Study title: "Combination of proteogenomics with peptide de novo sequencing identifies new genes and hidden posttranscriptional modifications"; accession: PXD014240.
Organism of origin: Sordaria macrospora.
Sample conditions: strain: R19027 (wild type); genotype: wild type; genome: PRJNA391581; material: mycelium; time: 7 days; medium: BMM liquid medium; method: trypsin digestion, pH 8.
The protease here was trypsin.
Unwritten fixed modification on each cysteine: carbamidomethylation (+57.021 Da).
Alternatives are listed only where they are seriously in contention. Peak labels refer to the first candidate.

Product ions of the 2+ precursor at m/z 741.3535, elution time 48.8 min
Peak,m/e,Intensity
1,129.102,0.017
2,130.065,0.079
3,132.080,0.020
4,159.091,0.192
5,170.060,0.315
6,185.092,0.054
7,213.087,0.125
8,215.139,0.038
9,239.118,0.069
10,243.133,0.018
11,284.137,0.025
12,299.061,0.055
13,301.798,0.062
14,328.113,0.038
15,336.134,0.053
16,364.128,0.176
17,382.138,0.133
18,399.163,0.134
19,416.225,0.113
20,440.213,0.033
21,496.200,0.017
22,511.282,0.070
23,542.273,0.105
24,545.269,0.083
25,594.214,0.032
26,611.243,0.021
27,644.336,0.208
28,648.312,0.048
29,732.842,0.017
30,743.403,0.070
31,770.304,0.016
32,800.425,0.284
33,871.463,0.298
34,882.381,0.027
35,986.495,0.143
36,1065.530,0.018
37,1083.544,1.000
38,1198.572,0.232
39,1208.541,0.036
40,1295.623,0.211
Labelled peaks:
416.225 y4
545.269 y5 +E
644.336 y6 +V
743.403 y7 +V
800.425 y8 +G
871.463 y9 +A
986.495 y10 +D
1083.544 y11 +P
542.273 y11^2+
1198.572 y12 +D
1295.623 y13 +P
648.312 y13^2+
284.137 b2 +WP
399.163 b3 +D
611.243 b5 +PD
1065.530 y11-H2O
732.842 p-NH3^2+
185.092 int(PD-CO)
213.087 int(PD)
328.113 int(DPD)
440.213 int(PDAGV)
159.091 Imm-W
Best match: WPDPDAGVVESGPR
ID confidence: 0.99
Mods: none
Molecular formula: C65H96N18O22
Bond coverage: 10 of 13
Protein: Uncharacterized protein (SMACR_00706, A0A8S9A0S0)
Location: 583-596
Species: Sordaria macrospora
Measured neutral mass: 1480.692 Da